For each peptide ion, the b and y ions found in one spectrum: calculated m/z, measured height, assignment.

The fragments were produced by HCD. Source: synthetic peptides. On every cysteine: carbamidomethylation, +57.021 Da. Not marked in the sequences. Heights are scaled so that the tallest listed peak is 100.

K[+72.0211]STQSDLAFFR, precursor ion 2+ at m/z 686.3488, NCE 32
peak_mz:175.119 int:100.0 label:y1
peak_mz:288.155 int:74.1 label:b2
peak_mz:322.187 int:23.3 label:y2
peak_mz:389.203 int:55.5 label:b3
peak_mz:428.222 int:1.9 label:y7++
peak_mz:452.225 int:3.7 label:b8++
peak_mz:469.256 int:26.3 label:y3
peak_mz:517.262 int:11.3 label:b4
peak_mz:540.293 int:48.0 label:y4
peak_mz:599.293 int:1.6 label:b10++
peak_mz:653.377 int:32.6 label:y5
peak_mz:768.404 int:29.7 label:y6
peak_mz:855.436 int:92.5 label:y7
peak_mz:903.442 int:0.5 label:b8
peak_mz:983.495 int:39.6 label:y8
peak_mz:1050.510 int:0.5 label:b9
peak_mz:1084.542 int:84.3 label:y9
peak_mz:1171.574 int:53.0 label:y10

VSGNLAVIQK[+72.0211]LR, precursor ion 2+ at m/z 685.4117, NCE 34
peak_mz:175.119 int:100.0 label:y1
peak_mz:187.108 int:11.5 label:b2
peak_mz:288.203 int:14.4 label:y2
peak_mz:488.319 int:47.2 label:y3
peak_mz:616.378 int:78.2 label:y4
peak_mz:729.462 int:79.7 label:y5
peak_mz:1012.651 int:21.7 label:y8

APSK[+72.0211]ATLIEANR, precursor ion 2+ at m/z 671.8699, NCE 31
peak_mz:169.097 int:40.6 label:b2
peak_mz:175.119 int:14.3 label:y1
peak_mz:256.129 int:14.7 label:b3
peak_mz:289.162 int:8.9 label:y2
peak_mz:358.208 int:1.6 label:y6++
peak_mz:360.199 int:23.3 label:y3
peak_mz:408.732 int:0.2 label:y7++
peak_mz:427.753 int:0.1 label:b8++
peak_mz:456.245 int:40.5 label:b4
peak_mz:489.242 int:33.3 label:y4
peak_mz:527.282 int:18.2 label:b5
peak_mz:527.793 int:0.1 label:b10++
peak_mz:544.309 int:4.3 label:y9++
peak_mz:587.825 int:3.4 label:y10++
peak_mz:602.326 int:38.4 label:y5
peak_mz:628.330 int:9.9 label:b6
peak_mz:636.351 int:54.1 label:y11++
peak_mz:715.410 int:30.4 label:y6
peak_mz:741.414 int:3.2 label:b7
peak_mz:816.457 int:88.8 label:y7
peak_mz:854.498 int:2.1 label:b8
peak_mz:887.495 int:100.0 label:y8
peak_mz:983.541 int:1.1 label:b9
peak_mz:1054.578 int:0.3 label:b10
peak_mz:1087.611 int:23.3 label:y9
peak_mz:1168.621 int:0.1 label:b11
peak_mz:1174.643 int:46.2 label:y10
peak_mz:1271.695 int:2.1 label:y11

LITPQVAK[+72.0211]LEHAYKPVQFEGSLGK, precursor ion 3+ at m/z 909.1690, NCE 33
peak_mz:147.113 int:41.1 label:y1
peak_mz:204.134 int:20.2 label:y2
peak_mz:227.175 int:53.6 label:b2
peak_mz:317.218 int:15.0 label:y3
peak_mz:737.383 int:25.5 label:y7
peak_mz:845.433 int:25.2 label:y15++
peak_mz:1037.552 int:55.6 label:y18++
peak_mz:1061.563 int:73.4 label:y10
peak_mz:1087.086 int:29.7 label:y19++
peak_mz:1189.658 int:20.3 label:y11
peak_mz:1199.642 int:100.0 label:y21++
peak_mz:1250.166 int:39.6 label:y22++
peak_mz:1423.758 int:20.7 label:y13
peak_mz:1560.817 int:21.7 label:y14

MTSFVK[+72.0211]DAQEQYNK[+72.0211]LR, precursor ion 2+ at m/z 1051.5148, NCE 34
peak_mz:175.119 int:63.1 label:y1
peak_mz:233.095 int:31.5 label:b2
peak_mz:288.203 int:25.6 label:y2
peak_mz:320.127 int:10.7 label:b3
peak_mz:467.196 int:8.9 label:b4
peak_mz:488.319 int:10.9 label:y3
peak_mz:566.264 int:6.2 label:b5
peak_mz:602.362 int:24.9 label:y4
peak_mz:765.425 int:39.0 label:y5
peak_mz:893.484 int:43.2 label:y6
peak_mz:1022.527 int:49.4 label:y7
peak_mz:1150.585 int:46.4 label:y8
peak_mz:1221.622 int:81.3 label:y9
peak_mz:1336.649 int:100.0 label:y10
peak_mz:1536.765 int:97.9 label:y11
peak_mz:1635.834 int:25.1 label:y12

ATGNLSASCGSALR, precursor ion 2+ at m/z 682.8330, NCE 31
peak_mz:173.092 int:20.9 label:b2
peak_mz:175.119 int:55.0 label:y1
peak_mz:230.114 int:1.3 label:b3
peak_mz:288.203 int:4.0 label:y2
peak_mz:344.156 int:14.2 label:b4
peak_mz:359.240 int:3.0 label:y3
peak_mz:454.716 int:1.1 label:y9++
peak_mz:457.241 int:13.9 label:b5
peak_mz:503.294 int:15.3 label:y5
peak_mz:511.258 int:5.6 label:y10++
peak_mz:568.280 int:5.5 label:y11++
peak_mz:596.791 int:2.5 label:y12++
peak_mz:615.310 int:6.7 label:b7
peak_mz:647.314 int:14.5 label:y13++
peak_mz:663.324 int:21.5 label:y6
peak_mz:702.342 int:1.8 label:b8
peak_mz:750.356 int:46.9 label:y7
peak_mz:821.393 int:28.8 label:y8
peak_mz:908.425 int:100.0 label:y9
peak_mz:1021.510 int:13.4 label:y10
peak_mz:1135.552 int:1.6 label:y11
peak_mz:1192.574 int:7.6 label:y12

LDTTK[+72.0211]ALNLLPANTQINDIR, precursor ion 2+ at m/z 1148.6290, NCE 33
peak_mz:175.119 int:10.2 label:y1
peak_mz:229.118 int:2.5 label:b2
peak_mz:288.203 int:30.5 label:y2
peak_mz:330.166 int:4.0 label:b3
peak_mz:517.273 int:3.8 label:y4
peak_mz:630.357 int:2.1 label:y5
peak_mz:631.330 int:2.9 label:b5
peak_mz:702.367 int:4.8 label:b6
peak_mz:758.416 int:2.7 label:y6
peak_mz:815.451 int:2.3 label:b7
peak_mz:859.463 int:2.1 label:y7
peak_mz:929.494 int:3.8 label:b8
peak_mz:973.506 int:3.2 label:y8
peak_mz:1042.578 int:9.2 label:b9
peak_mz:1141.596 int:100.0 label:y10
peak_mz:1254.680 int:27.8 label:y11
peak_mz:1367.764 int:12.4 label:y12
peak_mz:1481.807 int:13.4 label:y13
peak_mz:1594.891 int:9.8 label:y14
peak_mz:1665.928 int:6.6 label:y15
peak_mz:1666.901 int:6.2 label:b15

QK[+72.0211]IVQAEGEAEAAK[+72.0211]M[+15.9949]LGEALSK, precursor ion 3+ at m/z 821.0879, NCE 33
peak_mz:147.113 int:66.4 label:y1
peak_mz:234.145 int:82.2 label:y2
peak_mz:329.182 int:42.6 label:b2
peak_mz:335.200 int:11.5 label:b5++
peak_mz:347.229 int:60.7 label:y3
peak_mz:370.719 int:17.8 label:b6++
peak_mz:418.266 int:49.1 label:y4
peak_mz:435.240 int:29.8 label:b7++
peak_mz:442.266 int:37.9 label:b3
peak_mz:463.751 int:25.6 label:b8++
peak_mz:528.272 int:29.7 label:b9++
peak_mz:532.786 int:20.3 label:y9++
peak_mz:541.334 int:28.5 label:b4
peak_mz:547.309 int:35.0 label:y5
peak_mz:563.791 int:19.2 label:b10++
peak_mz:604.330 int:100.0 label:y6
peak_mz:628.312 int:8.4 label:b11++
peak_mz:669.393 int:30.7 label:b5
peak_mz:717.414 int:68.4 label:y7
peak_mz:740.430 int:48.9 label:b6
peak_mz:864.450 int:65.2 label:y8
peak_mz:869.473 int:57.9 label:b7
peak_mz:926.494 int:34.3 label:b8
peak_mz:1055.537 int:26.6 label:b9
peak_mz:1064.566 int:46.1 label:y9
peak_mz:1126.574 int:9.5 label:b10
peak_mz:1135.603 int:42.6 label:y10
peak_mz:1206.640 int:35.6 label:y11
peak_mz:1255.616 int:11.4 label:b11
peak_mz:1335.682 int:19.4 label:y12
peak_mz:1397.691 int:15.0 label:b13